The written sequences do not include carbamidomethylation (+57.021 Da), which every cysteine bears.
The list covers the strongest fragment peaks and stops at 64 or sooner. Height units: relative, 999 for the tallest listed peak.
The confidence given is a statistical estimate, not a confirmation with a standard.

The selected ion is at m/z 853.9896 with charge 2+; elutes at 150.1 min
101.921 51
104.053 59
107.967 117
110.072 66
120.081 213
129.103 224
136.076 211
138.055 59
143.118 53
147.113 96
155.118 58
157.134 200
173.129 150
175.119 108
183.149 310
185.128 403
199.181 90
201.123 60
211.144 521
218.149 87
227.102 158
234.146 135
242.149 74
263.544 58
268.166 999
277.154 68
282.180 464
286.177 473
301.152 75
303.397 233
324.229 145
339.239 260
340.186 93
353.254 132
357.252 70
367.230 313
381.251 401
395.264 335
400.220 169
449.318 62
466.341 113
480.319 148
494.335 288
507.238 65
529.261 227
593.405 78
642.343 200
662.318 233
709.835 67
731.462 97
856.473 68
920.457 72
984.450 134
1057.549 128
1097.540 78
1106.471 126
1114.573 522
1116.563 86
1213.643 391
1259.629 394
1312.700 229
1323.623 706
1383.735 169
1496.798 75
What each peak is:
  147.113 y1 +K
  301.152 y3 +N(-17.03)G
  400.220 y4 +V
  529.261 y5 +E
  642.343 y6 +I
  856.473 y8 +TI
  1057.549 y10 +SN
  1114.573 y11 +G
  1213.643 y12 +V
  1312.700 y13 +V
  1383.735 y14 +A
  211.144 b2 +LP
  324.229 b3 +L
  395.264 b4 +A
  494.335 b5 +V
  593.405 b6 +V
  129.103 y1-H2O
  1097.540 y11-NH3
  183.149 a2
  466.341 a5
  282.180 int PLA
  381.251 int PLAV
  480.319 int PLAVV
Putative peptide: LPLAVVGSNTIIEVN(-17.03)GK
Match probability: 0.70

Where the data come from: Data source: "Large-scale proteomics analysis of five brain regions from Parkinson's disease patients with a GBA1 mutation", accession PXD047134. The sample was obtained from Homo sapiens. Recorded for this sample: material: brain tissue; clinical group: idiopathic Parkinson's disease. Proteins were subjected to digestion with trypsin. Mass spectrometer Q Exactive HF, fragmentation HCD.